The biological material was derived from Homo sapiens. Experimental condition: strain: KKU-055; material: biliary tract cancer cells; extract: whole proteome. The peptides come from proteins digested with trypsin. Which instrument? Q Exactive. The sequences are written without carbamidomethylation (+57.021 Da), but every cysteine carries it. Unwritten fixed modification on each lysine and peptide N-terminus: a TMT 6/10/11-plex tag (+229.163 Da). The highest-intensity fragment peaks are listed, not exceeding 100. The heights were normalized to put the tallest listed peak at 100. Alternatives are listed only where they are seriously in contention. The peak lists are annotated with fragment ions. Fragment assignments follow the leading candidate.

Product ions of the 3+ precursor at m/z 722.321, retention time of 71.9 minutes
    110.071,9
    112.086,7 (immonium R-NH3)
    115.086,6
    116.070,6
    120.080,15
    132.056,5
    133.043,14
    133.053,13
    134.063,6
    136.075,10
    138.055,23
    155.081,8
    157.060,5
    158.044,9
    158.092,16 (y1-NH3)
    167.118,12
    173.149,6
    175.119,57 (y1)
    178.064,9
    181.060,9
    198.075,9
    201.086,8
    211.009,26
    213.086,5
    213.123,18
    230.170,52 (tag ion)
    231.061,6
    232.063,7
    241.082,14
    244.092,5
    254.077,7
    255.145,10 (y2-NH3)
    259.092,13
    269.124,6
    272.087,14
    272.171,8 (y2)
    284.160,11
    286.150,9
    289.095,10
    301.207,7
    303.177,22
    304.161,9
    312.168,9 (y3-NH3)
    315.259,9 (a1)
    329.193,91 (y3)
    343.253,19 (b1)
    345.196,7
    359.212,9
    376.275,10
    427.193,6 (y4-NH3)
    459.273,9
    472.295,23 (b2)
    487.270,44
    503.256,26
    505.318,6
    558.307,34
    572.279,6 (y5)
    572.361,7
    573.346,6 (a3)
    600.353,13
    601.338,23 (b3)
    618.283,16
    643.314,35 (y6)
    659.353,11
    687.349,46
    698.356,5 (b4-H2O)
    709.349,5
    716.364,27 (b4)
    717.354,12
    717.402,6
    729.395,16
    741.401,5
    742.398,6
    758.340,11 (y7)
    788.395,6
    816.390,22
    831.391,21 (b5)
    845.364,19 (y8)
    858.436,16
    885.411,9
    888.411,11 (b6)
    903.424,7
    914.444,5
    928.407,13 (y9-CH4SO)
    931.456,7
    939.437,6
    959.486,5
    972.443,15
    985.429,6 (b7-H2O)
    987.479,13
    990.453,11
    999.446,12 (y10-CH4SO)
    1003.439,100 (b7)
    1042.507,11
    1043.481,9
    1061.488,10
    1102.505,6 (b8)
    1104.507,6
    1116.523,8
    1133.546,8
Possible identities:
#1 LEEDDGDVAM[Oxidation]SDAQDGPR, 99%
Modifications: oxidation on M10
Formula: C83[13C]4H138N23[15N]O38S
Explained intensity: 42%
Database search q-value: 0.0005
Protein: Nuclear RNA export factor 1 (NXF1, Q9UBU9)
Residues: 52-69
Taxon: Homo sapiens
Measured neutral mass: 2163.941 Da
Order taken from the database: A9-M10, Q14-D15